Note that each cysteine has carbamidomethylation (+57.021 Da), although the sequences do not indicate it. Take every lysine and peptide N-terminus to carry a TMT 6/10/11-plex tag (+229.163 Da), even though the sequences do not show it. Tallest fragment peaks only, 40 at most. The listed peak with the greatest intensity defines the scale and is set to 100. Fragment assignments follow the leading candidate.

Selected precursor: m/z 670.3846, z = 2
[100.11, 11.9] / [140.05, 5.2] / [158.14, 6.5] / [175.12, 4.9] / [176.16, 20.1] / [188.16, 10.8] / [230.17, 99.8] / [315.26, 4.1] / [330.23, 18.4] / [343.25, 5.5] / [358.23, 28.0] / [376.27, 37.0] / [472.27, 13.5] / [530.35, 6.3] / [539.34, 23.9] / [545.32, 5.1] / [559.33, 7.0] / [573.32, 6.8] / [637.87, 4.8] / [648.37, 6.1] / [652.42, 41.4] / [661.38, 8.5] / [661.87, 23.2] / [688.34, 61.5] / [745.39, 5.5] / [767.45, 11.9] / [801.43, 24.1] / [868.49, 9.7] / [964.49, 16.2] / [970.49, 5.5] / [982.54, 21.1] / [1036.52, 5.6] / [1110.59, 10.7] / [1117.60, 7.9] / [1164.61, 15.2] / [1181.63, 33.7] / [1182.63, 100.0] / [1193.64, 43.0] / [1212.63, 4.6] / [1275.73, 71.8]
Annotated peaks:
230.17	intact tag
330.23	a1
358.23	b1
376.27	y1
472.27	b2
539.34	y2
545.32	a3
573.32	b3
652.42	y3
661.38	parent-H2O 2+
661.87	parent-NH3 2+
688.34	b4
767.45	y4
801.43	b5
868.49	y5
964.49	b6
982.54	y6
Rank 1: QNTDLYK
Probability: 0.99
Other possibilities: nothing close
Mods: only the fixed ones; Elemental formula: C54[13C]8H100N12[15N]2O18; Protein match: tRNA (guanine(26)-N(2))-dimethyltransferase (NEMVEDRAFT_v1g238527, A7RIG7); Protein positions: 357-363; Organism: Nematostella vectensis; Order taken from the database: none

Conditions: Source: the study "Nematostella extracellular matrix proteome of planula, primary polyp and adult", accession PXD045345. In terms of species, the sample is from Nematostella vectensis. Conditions of this sample: material: decellularized mesoglea (extracellular matrix). Digest: trypsin. Acquired on Q Exactive.